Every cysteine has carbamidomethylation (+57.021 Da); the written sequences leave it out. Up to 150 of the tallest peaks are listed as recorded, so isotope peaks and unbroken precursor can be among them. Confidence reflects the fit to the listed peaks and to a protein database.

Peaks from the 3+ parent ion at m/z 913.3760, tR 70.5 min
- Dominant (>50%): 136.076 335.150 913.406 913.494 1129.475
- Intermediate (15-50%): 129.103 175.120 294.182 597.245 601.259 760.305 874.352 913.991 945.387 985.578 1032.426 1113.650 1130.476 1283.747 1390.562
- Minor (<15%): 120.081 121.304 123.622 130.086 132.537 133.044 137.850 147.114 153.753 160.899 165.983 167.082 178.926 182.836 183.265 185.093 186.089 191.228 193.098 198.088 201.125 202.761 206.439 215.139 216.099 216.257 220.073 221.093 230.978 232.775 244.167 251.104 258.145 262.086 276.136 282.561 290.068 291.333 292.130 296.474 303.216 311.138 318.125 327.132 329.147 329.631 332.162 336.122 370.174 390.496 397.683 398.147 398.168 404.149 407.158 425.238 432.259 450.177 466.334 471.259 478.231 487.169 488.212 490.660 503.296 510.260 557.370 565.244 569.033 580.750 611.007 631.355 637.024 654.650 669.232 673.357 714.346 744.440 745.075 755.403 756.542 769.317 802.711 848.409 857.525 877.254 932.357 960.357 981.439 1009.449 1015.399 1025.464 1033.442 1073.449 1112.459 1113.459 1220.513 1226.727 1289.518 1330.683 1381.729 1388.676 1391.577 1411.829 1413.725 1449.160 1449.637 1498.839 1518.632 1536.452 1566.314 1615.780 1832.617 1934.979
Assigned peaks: 175.12 y1, 335.15 y2, 450.18 y3, 597.25 y4, 760.31 y5, 874.35 y6, 945.39 y7, 1032.43 y8, 1129.48 y9, 565.24 y9(2+), 1289.52 y10, 1390.56 y11, 1518.63 y12, 292.13 b3, 407.16 b4, 669.23 b6, 960.36 b9, 1073.45 b10, 1220.51 b11, 1449.64 b13, 318.13 y2-NH3, 1015.40 y8-NH3, 1112.46 y9-NH3, 1009.45 b10-CH4SO, 932.36 a9, 167.08 PS-H2O internal, 185.09 PS internal, 186.09 AN internal, 193.10 GY-CO internal, 221.09 GY internal, 262.09 TC internal, 276.14 FQ internal, 336.12 GYD internal, 370.17 PSAN internal, 120.08 immonium F, 133.04 immonium C(cam), 136.08 immonium Y, 1113.46 y9-NH3 iso1, 1130.48 y9 iso1, 1391.58 y11 iso1
What it could be:
1) AGYDDM(+15.99)GPHIFQTCPSANYFDCR (prob. 99%)
Modified residues: oxidation on M6
Calculated mass: 2737.0996 Da
Error: +2.4 ppm
Bonds covered: 17 of 22
Neutral mass: 2737.106 Da
Order taken from the database: A1-Y3, D5-M6, G7-H9

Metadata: Sample: Homo sapiens. The sample: clinical group: histologically normal; time: fetal; material: liver; extract: basic reversed-phase peptide fractionation; method: basic reversed-phase fractionation, LTQ Orbitrap Elite; fraction: 09. Fragment ions were generated by HCD.